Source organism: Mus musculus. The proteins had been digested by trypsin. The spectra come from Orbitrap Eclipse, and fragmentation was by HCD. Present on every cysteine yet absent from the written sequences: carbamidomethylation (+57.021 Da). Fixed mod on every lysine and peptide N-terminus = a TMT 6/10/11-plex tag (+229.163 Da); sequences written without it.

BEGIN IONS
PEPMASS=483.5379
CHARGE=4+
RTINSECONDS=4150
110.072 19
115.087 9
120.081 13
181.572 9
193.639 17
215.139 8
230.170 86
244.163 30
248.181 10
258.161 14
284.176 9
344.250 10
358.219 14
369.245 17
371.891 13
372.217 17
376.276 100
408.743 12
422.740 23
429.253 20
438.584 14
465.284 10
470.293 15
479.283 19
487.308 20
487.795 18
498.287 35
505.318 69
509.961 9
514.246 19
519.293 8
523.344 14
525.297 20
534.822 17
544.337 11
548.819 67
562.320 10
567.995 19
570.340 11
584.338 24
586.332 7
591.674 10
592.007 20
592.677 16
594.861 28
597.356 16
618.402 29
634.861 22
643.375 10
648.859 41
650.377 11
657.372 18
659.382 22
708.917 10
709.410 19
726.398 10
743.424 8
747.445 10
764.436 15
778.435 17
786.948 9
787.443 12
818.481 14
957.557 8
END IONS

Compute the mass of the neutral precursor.
From (m/z − 1.00728) × 4 we get 1930.122 Da.

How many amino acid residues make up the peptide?
The peptide has 12 residues.

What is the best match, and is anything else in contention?
REVETLRAELEK - 99%

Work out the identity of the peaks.
193.639 [b1^2], 215.139 [TL internal], 230.170 [cleaved tag], 258.161 [b2^2], 371.891 [b7^3], 372.217 [b4^2], 376.276 [y1], 422.740 [b5^2], 438.584 [b9^3], 479.283 [b6^2], 487.308 [y2-H2O], 487.795 [y6^2], 498.287 [b2-NH3], 505.318 [y2], 519.293 [b11^3], 544.337 [y7^2], 548.819 [b7-NH3^2], 584.338 [b8-NH3^2], 594.861 [y8^2], 597.356 [b3-NH3], 618.402 [y3], 648.859 [b9-NH3^2], 650.377 [y9-H2O^2], 657.372 [b9^2], 659.382 [y9^2], 708.917 [y10^2], 726.398 [b4-NH3], 743.424 [b4], 747.445 [y4], 764.436 [y11-H2O^2], 778.435 [b11^2], 818.481 [y5], 957.557 [b6]

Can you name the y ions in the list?
y1, y2, y3, y4, y5, y6, y7, y8, y9 and y10.

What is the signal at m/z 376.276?
Peak at m/z 376.276, assigned y1: the last residue (K), charge 1+.